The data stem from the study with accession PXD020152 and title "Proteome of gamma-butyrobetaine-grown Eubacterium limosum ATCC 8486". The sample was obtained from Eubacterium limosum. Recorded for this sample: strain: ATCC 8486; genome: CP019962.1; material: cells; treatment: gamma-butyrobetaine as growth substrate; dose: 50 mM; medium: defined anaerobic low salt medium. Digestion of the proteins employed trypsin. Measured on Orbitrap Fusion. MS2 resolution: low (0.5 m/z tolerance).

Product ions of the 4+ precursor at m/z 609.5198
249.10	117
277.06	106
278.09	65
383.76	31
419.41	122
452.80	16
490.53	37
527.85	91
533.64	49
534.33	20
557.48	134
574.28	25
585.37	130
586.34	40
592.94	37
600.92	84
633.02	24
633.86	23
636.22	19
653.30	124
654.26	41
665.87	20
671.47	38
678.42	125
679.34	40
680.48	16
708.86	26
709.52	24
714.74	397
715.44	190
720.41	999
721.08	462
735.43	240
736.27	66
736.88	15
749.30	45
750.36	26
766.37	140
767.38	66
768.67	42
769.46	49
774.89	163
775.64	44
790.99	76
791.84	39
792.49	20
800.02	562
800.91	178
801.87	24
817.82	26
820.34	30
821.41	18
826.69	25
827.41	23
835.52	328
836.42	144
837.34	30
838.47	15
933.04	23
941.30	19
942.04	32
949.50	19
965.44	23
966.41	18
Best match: IYFDNLAENWDNLC(+57.02)HHDMK - near certain
Mods: carbamidomethylation on C14
Molecular formula: C107H151N29O33S2
Matched intensity: 58%
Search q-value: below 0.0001
From protein: SAM-dependent methyltransferase (B2M23_02640, A0AAC9QRE1)
Taxon: Eubacterium limosum
Fragment ions:
ion	m/z
a2+	249.10
b2+	277.06
b7++	419.41
y8++ or y12-H2O+++	527.85
y13+++	557.48
y9++	585.37
b5+	653.30
b5+ M+1	654.26
y10++	678.42
y17+++ or b17+++	720.41
y11++	735.43
b6-NH3+	749.30
b6-NH3+ M+1	750.36
b6+	766.37
b6+ M+1	767.38
y18+++	774.89
y12++	800.02
b7-NH3+	820.34
b7-NH3+ M+1	821.41
y6+	827.41
y13++	835.52